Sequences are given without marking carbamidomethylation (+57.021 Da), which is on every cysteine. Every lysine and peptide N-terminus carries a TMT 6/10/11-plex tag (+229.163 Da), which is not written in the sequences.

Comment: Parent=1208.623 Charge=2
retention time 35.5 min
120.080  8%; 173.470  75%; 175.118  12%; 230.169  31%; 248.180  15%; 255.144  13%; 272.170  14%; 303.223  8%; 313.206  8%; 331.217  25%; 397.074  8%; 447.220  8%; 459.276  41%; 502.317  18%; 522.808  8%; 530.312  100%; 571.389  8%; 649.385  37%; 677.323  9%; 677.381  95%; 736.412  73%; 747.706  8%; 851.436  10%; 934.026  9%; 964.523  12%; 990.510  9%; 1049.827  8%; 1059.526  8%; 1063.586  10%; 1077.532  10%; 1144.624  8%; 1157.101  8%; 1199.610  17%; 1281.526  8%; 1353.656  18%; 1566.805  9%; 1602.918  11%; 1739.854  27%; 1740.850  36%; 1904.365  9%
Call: TQAFPSESFEVLDFAFVPR 99%
Modified residues: only the fixed ones; Monoisotopic mass: 2415.2314 Da; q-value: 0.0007; Protein: Nucleoporin NUP133 (NUP133, G0S9A7); Protein positions: 378-396; Species: Chaetomium thermophilum; Residues whose order the peaks leave open: P5-E7, F9-E10, F14-V17
Identified fragments:
120.080  8% F immonium; 173.470  75% unassigned; 175.118  12% y1; 230.169  31% cleaved tag; 248.180  15% unassigned; 255.144  13% y2-NH3; 272.170  14% y2; 303.223  8% a1; 313.206  8% unassigned; 331.217  25% b1; 397.074  8% unassigned; 447.220  8% internal-LDFA; 459.276  41% b2; 502.317  18% a3; 522.808  8% unassigned; 530.312  100% b3; 571.389  8% unassigned; 649.385  37% a4; 677.323  9% unassigned; 677.381  95% b4; 736.412  73% y6; 747.706  8% unassigned; 851.436  10% y7; 934.026  9% unassigned; 964.523  12% y8; 990.510  9% b7; 1049.827  8% unassigned; 1059.526  8% b8-H2O; 1063.586  10% y9; 1077.532  10% b8; 1144.624  8% unassigned; 1157.101  8% unassigned; 1199.610  17% parent-H2O++; 1281.526  8% unassigned; 1353.656  18% b10; 1566.805  9% unassigned; 1602.918  11% unassigned; 1739.854  27% y15; 1740.850  36% y15 M+1; 1904.365  9% unassigned

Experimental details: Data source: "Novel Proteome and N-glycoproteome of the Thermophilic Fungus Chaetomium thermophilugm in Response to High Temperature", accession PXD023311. The sample derives from Thermochaetoides thermophila. Conditions of this sample: strain: CGMCC 3.17990; material: mycelium; medium: CCM medium; time: 3 days growth; temperature: 30, 50 and 55 °C mixed in one TMT set; fraction: 8. Peptides were produced with trypsin as the protease. Mass spectrometer Q Exactive Plus, fragmentation HCD.